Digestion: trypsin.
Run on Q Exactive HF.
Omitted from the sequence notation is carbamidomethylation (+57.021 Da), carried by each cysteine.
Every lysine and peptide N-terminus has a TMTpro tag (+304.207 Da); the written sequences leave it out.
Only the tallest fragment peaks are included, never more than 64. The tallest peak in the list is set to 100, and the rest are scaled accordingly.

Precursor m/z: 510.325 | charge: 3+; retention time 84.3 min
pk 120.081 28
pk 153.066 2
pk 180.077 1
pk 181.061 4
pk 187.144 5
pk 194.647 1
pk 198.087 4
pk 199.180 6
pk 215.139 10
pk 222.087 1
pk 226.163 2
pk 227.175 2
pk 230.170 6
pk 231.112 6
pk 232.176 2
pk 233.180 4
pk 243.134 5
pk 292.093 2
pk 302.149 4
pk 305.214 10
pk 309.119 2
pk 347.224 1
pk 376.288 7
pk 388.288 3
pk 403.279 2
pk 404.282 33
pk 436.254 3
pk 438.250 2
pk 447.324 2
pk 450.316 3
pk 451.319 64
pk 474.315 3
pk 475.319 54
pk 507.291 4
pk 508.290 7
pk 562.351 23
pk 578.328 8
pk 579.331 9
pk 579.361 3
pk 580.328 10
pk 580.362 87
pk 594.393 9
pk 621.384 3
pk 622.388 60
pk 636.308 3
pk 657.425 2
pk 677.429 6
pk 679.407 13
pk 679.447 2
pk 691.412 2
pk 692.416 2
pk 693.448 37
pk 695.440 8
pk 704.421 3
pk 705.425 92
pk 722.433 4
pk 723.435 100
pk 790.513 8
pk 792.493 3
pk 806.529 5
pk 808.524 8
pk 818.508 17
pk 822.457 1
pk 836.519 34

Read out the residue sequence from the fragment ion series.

Taking the precursor at m/z 510.325 with its charge of 3+, we get a neutral mass of 1527.953 Da.

With water plus a proton (19.018) as the starting point, the y ladder from the C-terminus reads:
y1 451.319: +432.301 = K(+304.21)
y2 580.362: +129.043 = E
y3 693.448: +113.086 = L/I
y4 806.529: +113.081 = L/I
Remaining mass between the last y ion and MH+: 722.43 = an unresolved gap

b-ion series, N-terminus onward, starting at 1.007 (a proton):
b1 404.282: +403.275 = V with the terminal +304.21
b2 475.319: +71.037 = A
b3 622.388: +147.069 = F
b4 723.435: +101.047 = T
b5 836.519: +113.084 = L/I
Delta mass, final b ion to full peptide (MH+ minus water): 674.43 = an unresolved gap

Assigned peptide VAFTLLEK, theoretical mass 1527.952 Da. The mass differences alone cannot distinguish L from I.

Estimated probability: 0.99
Assignments:
723.435  b4
705.425  b4-H2O
580.362  y2
451.319  y1
622.388  b3
475.319  b2
693.448  y3
836.519  b5
404.282  b1
120.081  immonium F
562.351  y2-H2O
818.508  b5-H2O
305.214  tag ion
215.139  TL internal
594.393  a3
695.440  a4
808.524  a5
376.288  a1
199.180  LL-CO internal
806.529  y4
187.144  TL-CO internal
243.134  LE internal
226.163  y1^2+
227.175  LL internal
447.324  a2
347.224  y3^2+